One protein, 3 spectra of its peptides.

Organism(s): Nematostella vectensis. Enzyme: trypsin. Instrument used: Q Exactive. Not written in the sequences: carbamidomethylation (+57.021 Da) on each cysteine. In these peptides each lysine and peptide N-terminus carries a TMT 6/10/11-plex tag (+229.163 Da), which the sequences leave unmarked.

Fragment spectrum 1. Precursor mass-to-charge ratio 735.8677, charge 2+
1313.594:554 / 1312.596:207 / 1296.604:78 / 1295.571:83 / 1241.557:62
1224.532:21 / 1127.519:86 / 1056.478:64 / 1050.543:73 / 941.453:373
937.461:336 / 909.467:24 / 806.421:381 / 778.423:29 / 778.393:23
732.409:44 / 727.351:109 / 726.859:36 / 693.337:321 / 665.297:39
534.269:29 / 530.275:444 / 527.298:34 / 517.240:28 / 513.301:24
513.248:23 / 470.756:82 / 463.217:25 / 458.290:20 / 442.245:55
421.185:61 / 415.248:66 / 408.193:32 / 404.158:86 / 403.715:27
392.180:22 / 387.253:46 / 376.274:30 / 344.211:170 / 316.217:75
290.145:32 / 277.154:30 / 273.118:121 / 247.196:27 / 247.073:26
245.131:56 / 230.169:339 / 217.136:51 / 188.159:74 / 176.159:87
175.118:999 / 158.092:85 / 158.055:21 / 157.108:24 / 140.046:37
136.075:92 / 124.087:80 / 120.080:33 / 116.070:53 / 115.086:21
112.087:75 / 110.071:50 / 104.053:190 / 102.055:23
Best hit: NADYIMIMDR (prob. 0.99)
Annotation:
m/z 104.053: immonium M
m/z 112.087: immonium R-NH3
m/z 136.075: immonium Y
m/z 157.108: y1-H2O+
m/z 158.092: y1-NH3+
m/z 175.118: y1+
m/z 217.136: internal IM-CO
m/z 230.169: intact tag
m/z 245.131: internal IM
m/z 247.073: internal MD
m/z 273.118: y2-NH3+
m/z 277.154: internal YI
m/z 290.145: y2+
m/z 316.217: a1+
m/z 344.211: b1+
m/z 387.253: a2+
m/z 392.180: internal DYI
m/z 404.158: y3-NH3+
m/z 408.193: internal YIM
m/z 415.248: b2+
m/z 421.185: y3+
m/z 463.217: internal ADYI
m/z 513.248: b3-NH3+
m/z 517.240: y4-NH3+
m/z 530.275: b3+
m/z 534.269: y4+
m/z 693.337: b4+
m/z 726.859: parent-H2O++
m/z 727.351: parent-NH3++
m/z 778.393: y6+
m/z 778.423: a5+
m/z 806.421: b5+
m/z 909.467: a6+
m/z 937.461: b6+
m/z 941.453: y7+
m/z 1050.543: b7+
m/z 1056.478: y8+
m/z 1127.519: y9+
m/z 1296.604: b9+

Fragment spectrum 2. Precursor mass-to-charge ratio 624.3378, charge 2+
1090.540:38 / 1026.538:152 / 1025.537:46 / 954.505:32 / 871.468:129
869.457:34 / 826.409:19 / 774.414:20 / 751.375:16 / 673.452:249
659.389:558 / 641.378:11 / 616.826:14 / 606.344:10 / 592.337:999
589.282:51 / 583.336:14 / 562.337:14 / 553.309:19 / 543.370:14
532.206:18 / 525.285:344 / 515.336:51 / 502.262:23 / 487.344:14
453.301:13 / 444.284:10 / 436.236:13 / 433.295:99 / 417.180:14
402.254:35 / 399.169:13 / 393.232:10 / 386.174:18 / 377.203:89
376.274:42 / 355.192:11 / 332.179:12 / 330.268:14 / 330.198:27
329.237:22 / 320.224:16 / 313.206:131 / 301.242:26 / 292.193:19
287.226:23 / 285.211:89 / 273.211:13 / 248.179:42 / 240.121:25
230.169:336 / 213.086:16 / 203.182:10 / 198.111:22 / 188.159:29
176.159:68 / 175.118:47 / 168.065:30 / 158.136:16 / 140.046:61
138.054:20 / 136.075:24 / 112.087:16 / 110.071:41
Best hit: M[Oxidation]PDPEGK (prob. 0.99)
Annotation:
m/z 230.169: intact tag
m/z 330.198: y4++
m/z 376.274: y1+
m/z 377.203: b1+
m/z 433.295: y2+
m/z 436.236: y6++
m/z 525.285: b3-CH4SO+
m/z 562.337: y3+
m/z 589.282: b3+
m/z 592.337: parent-CH4SO++
m/z 641.378: y4-H2O+
m/z 659.389: y4+
m/z 751.375: b5-CH4SO+
m/z 774.414: y5+
m/z 871.468: y6+

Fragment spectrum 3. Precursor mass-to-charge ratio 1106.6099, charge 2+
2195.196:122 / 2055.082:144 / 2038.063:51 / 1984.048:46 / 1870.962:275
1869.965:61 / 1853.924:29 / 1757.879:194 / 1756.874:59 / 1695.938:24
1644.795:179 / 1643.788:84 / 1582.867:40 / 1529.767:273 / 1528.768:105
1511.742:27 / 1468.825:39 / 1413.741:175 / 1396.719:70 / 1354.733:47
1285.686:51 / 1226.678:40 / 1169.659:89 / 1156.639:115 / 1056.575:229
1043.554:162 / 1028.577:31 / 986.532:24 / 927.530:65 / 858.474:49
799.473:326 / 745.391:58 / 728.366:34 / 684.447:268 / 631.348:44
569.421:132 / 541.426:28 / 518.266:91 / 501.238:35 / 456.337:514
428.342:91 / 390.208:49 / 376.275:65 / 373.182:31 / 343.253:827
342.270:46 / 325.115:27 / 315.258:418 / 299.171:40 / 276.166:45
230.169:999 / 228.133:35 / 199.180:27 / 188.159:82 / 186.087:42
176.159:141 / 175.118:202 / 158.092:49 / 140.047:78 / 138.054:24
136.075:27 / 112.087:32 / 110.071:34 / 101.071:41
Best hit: IIIDDQEIGQLNIQNTR (prob. 0.99)
Annotation:
m/z 101.071: immonium Q
m/z 112.087: immonium R-NH3
m/z 158.092: y1-NH3+
m/z 175.118: y1+
m/z 186.087: internal GQ
m/z 228.133: internal LN
m/z 230.169: intact tag
m/z 276.166: y2+
m/z 299.171: internal IGQ
m/z 315.258: a1+
m/z 343.253: b1+
m/z 373.182: y3-NH3+
m/z 390.208: y3+
m/z 428.342: a2+
m/z 456.337: b2+
m/z 501.238: y4-NH3+
m/z 518.266: y4+
m/z 541.426: a3+
m/z 569.421: b3+
m/z 631.348: y5+
m/z 684.447: b4+
m/z 728.366: y6-NH3+
m/z 745.391: y6+
m/z 799.473: b5+
m/z 858.474: y7+
m/z 927.530: b6+
m/z 986.532: y8+
m/z 1028.577: a7+
m/z 1043.554: y9+
m/z 1056.575: b7+
m/z 1156.639: y10+
m/z 1169.659: b8+
m/z 1226.678: b9+
m/z 1285.686: y11+
m/z 1354.733: b10+
m/z 1396.719: y12-NH3+
m/z 1413.741: y12+
m/z 1511.742: y13-NH3+
m/z 1528.768: y13+
m/z 1643.788: y14+
m/z 1756.874: y15+
m/z 1869.965: y16+

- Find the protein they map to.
  Multidrug resistance-associated protein 4-like (NEMVEDRAFT_v1g115547, A7SEN5).

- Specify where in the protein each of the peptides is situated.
  NADYIMIMDR (620-629), MPDPEGK (1091-1097), IIIDDQEIGQLNIQNTR (1098-1114).

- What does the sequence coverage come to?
  The peptides include 34 of the 1281 residues of the protein (3%).